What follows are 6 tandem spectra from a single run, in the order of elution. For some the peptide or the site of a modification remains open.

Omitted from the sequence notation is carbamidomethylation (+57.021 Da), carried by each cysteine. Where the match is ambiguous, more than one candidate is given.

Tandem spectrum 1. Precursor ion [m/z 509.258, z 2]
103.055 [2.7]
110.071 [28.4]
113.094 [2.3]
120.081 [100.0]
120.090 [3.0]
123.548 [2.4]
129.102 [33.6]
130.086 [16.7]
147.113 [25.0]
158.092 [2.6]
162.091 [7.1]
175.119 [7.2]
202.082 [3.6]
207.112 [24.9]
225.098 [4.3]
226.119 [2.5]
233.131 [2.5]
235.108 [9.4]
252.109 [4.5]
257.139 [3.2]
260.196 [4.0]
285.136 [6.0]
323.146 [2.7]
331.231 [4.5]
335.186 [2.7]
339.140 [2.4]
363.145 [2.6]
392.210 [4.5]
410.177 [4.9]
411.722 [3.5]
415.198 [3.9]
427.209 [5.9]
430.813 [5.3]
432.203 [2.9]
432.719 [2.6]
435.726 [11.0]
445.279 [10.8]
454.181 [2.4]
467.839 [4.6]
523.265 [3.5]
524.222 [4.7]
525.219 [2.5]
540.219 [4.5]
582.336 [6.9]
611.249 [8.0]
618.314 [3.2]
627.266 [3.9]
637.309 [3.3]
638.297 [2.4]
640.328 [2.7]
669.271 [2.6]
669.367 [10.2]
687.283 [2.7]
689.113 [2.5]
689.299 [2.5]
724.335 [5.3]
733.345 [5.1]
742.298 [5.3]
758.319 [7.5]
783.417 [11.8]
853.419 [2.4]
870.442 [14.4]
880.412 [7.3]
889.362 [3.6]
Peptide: FSNSHNALK
Certainty: 99%
Monoisotopic mass: 1016.5039 Da
Protein: Creatine kinase B-type (CKB, P12277)
Protein positions: 3-11
Cleavage: one end was not made by the enzyme
Residues the ladder does not order: none
Fragment annotation:
F immonium 120.081
y1-H2O 129.102
H immonium 110.071
y1 147.113
a2 207.112
y1-NH3 130.086
y8 870.442
y7 783.417
y8++ 435.726
y4 445.279
y6 669.367
b2 235.108
b7 758.319
y5 582.336
SHNA internal 410.177
HN internal 252.109
y3 331.231
y7++ 392.210
SH internal 225.098
y2 260.196
SN internal 202.082
HNA internal 323.146
b6 687.283
y6++ 335.186
b6-H2O 669.271
y8-NH3 853.419
NSH internal 339.140

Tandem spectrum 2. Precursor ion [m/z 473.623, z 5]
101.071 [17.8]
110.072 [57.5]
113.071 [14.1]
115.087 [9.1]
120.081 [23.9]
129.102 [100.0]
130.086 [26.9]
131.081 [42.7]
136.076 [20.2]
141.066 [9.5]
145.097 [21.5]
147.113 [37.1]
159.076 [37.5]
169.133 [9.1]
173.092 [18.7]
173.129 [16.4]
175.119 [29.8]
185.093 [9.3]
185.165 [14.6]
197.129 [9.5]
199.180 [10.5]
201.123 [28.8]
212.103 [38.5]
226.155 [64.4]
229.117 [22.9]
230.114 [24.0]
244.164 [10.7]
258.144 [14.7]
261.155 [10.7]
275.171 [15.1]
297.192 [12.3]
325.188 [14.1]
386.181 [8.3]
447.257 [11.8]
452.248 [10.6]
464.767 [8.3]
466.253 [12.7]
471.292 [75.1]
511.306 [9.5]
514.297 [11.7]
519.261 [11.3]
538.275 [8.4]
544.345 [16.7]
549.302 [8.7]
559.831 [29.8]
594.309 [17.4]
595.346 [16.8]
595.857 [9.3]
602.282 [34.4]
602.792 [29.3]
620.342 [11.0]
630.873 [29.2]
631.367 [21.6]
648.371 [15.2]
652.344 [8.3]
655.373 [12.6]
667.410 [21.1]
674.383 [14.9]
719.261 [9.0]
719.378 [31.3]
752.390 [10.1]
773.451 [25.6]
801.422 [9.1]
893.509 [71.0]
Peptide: AGGNSSTSIFTHPSSSGGHQGPHR as its M+1 isotope
Certainty: 60%
Fragment annotation:
H immonium 110.072
y12++ 602.282
y1 175.119
F immonium 120.081
a2 101.071
y5 594.309
y4 466.253
y7-NH3++ 386.181

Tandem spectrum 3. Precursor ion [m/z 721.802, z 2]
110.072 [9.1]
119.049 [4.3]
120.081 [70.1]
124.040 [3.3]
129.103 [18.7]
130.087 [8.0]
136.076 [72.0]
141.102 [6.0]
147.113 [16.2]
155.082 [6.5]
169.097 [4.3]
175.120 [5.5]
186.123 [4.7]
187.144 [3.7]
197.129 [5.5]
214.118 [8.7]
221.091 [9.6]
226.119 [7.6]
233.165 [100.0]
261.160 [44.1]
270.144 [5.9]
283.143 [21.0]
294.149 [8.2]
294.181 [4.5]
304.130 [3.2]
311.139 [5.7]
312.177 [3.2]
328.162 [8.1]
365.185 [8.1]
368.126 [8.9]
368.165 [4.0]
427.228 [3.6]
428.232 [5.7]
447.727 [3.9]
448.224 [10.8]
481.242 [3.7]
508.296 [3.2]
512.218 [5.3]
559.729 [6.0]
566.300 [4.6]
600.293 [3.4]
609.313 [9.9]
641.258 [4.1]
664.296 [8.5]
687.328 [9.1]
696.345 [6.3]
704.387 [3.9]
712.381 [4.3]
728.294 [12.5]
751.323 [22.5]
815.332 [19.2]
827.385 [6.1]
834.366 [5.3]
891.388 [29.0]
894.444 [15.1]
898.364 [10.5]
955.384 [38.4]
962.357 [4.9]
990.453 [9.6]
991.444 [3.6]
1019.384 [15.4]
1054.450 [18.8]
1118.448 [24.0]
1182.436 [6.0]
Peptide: LFYGM[+15.9949]SSEM[+31.9898]AMK
Certainty: 55%
Other contenders: LFYGM[+15.9949]SSEMAM[+31.9898]K (30%)
The peaks do not settle the modification site.
Protein: GMP reductase 2 (GMPR2, Q9P2T1)
Protein positions: 265-276
Fragment annotation (first sequence):
a2 233.165
Y immonium 136.076
F immonium 120.081
b2 261.160
y9-CH4SO 955.384
y10-CH4SO 1118.448
FY-CO internal 283.143
y7 815.332
y1-H2O 129.103
y1 147.113
y9 1019.384
y6 728.294
y8-CH4SO 898.364
YG internal 221.091
YGM[+15.9949] internal 368.126
y1-NH3 130.087
y10 1182.436
FY internal 311.139
y4 512.218
y8 962.357
y5 641.258
b4 481.242

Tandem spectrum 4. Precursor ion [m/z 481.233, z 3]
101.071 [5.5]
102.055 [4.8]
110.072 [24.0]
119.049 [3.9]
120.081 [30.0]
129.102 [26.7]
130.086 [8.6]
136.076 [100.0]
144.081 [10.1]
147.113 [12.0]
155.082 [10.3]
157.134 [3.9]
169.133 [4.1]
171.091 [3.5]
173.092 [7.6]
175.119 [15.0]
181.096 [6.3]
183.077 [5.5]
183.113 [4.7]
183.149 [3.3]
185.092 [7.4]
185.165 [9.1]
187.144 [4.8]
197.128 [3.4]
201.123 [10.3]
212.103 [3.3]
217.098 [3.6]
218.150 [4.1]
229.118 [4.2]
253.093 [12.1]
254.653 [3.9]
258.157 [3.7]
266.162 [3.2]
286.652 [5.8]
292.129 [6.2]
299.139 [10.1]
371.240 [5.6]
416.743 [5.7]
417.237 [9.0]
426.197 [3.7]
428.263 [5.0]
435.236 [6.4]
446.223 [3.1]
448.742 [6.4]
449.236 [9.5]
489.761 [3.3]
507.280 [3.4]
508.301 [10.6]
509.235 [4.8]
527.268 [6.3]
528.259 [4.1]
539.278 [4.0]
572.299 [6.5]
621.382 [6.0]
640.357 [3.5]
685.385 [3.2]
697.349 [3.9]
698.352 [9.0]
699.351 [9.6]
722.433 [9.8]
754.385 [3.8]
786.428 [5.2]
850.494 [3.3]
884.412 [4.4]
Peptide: EAYYQTLHLM[+15.9949]R as its M+1 isotope
Certainty: 85%
Monoisotopic mass: 1439.6867 Da
Protein: Serine/threonine-protein kinase RIO3 (RIOK3, O14730)
Protein positions: 384-394
Residues the ladder does not order: E1-Y3, Y4-Q5, L9-M10
Fragment annotation:
Y immonium 136.076
H immonium 110.072
y1 175.119
y4-CH4SO 508.301
y6-CH4SO 722.433
y7-NH3++ 449.236
a2 173.092
y4 572.299
y7-H2O++ 448.742
y3 435.236
y5-CH4SO 621.382
y4++ 286.652
y3-CH4SO 371.240
Q immonium 101.071
b2-H2O 183.077
y6 786.428
a1 102.055
y8++ 539.278
y4-CH4SO++ 254.653
y2-CH4SO 258.157
y8-CH4SO++ 507.280
y7-CH4SO 850.494
y5 685.385

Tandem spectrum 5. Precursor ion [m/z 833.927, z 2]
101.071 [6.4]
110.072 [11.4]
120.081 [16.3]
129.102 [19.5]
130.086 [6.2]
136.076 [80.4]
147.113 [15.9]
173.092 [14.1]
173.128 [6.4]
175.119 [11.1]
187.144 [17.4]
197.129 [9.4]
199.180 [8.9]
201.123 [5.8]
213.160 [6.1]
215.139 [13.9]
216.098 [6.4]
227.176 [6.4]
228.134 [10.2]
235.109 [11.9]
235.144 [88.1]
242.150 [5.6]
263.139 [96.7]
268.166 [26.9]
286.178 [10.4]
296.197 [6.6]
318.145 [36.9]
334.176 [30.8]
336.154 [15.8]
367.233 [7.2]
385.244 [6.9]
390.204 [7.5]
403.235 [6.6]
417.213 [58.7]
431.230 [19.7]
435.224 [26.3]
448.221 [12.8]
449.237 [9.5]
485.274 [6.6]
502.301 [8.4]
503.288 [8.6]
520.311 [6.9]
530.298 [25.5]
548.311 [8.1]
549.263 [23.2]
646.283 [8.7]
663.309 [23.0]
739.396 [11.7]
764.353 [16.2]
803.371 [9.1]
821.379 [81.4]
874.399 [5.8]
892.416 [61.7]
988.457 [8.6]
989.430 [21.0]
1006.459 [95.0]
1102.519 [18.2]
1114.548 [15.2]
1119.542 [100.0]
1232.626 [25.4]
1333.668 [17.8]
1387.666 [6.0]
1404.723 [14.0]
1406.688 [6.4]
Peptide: VYATILNAGTNTD[-18.0106]GFK
Certainty: 85%
Monoisotopic mass: 1665.8362 Da
Protein: Fatty acid synthase (FASN, P49327)
Protein positions: 242-257
Residues the ladder does not order: V1-Y2, D13-F15
Fragment annotation:
y11 1119.542
b2 263.139
y10 1006.459
a2 235.144
y8 821.379
Y immonium 136.076
y9 892.416
b4-H2O 417.213
YAT-H2O internal 318.145
b3 334.176
ATI-H2O internal 268.166
b4 435.224
b5-H2O 530.298
y12 1232.626
y5 549.263
y6 663.309
y10-NH3 989.430
y1-H2O 129.102
y11-NH3 1102.519
y13 1333.668
TI-CO internal 187.144
F immonium 120.081
y7 764.353
y1 147.113
YAT internal 336.154
AT internal 173.092
y14 1404.723
TI internal 215.139
y4 448.221
YA internal 235.109
ATI internal 286.178
LN internal 228.134
YATI internal 449.237
TI-H2O internal 197.129
y8-H2O 803.371
IL-CO internal 199.180
y6-NH3 646.283
y10-H2O 988.457
b5 548.311
a5 520.311
IL internal 227.176
TN internal 216.098
y1-NH3 130.086
y9-H2O 874.399

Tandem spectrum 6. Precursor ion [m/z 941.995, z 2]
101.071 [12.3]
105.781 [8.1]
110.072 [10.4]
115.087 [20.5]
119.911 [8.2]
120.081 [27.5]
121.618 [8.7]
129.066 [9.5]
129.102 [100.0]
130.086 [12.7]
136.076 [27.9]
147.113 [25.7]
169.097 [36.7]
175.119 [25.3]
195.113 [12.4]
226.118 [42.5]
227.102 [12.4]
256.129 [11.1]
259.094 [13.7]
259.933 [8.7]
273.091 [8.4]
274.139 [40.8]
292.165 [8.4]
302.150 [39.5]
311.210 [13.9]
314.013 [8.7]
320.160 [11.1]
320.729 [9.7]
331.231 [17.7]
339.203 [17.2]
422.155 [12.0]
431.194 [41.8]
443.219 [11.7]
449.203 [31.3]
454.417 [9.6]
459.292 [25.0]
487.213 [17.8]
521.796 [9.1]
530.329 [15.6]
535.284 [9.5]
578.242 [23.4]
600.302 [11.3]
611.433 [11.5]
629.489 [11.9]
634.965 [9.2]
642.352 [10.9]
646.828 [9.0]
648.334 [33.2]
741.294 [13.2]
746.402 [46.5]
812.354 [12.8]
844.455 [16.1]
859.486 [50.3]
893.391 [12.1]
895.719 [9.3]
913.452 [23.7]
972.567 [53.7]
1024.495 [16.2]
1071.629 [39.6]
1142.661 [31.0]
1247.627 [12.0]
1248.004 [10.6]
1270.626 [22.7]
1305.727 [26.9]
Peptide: [+27.9949]-YKEEYAVLISEAQAIK
Certainty: 85%
Monoisotopic mass: 1881.9724 Da
Protein: Cytoplasmic dynein 1 heavy chain 1 (DYNC1H1, Q14204)
Protein positions: 3447-3462
Residues the ladder does not order: Y1-K2, S10-E11, A14-I15
Fragment annotation:
y1-H2O 129.102
y9 972.567
y8 859.486
y7 746.402
b3-H2O 431.194
y10 1071.629
b2-H2O 302.150
b3 449.203
y11 1142.661
Y immonium 136.076
y12 1305.727
y1 147.113
y4 459.292
b4 578.242
y3 331.231
b8 1024.495
y5 530.329
EE internal 259.094
b6 812.354
y1-NH3 130.086
Q immonium 101.071
b7-H2O 893.391
EEY internal 422.155
b2 320.160
y6-NH3 642.352
a2 292.165

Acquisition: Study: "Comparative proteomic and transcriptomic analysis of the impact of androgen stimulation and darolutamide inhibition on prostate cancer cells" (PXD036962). Species: Homo sapiens. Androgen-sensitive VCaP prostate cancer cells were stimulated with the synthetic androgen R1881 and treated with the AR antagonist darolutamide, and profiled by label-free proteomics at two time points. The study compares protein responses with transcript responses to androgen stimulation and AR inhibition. The sample: strain: VCaP; material: prostate cancer cell line. Digested with trypsin. Precursors were fragmented using HCD; instrument: Q Exactive Plus.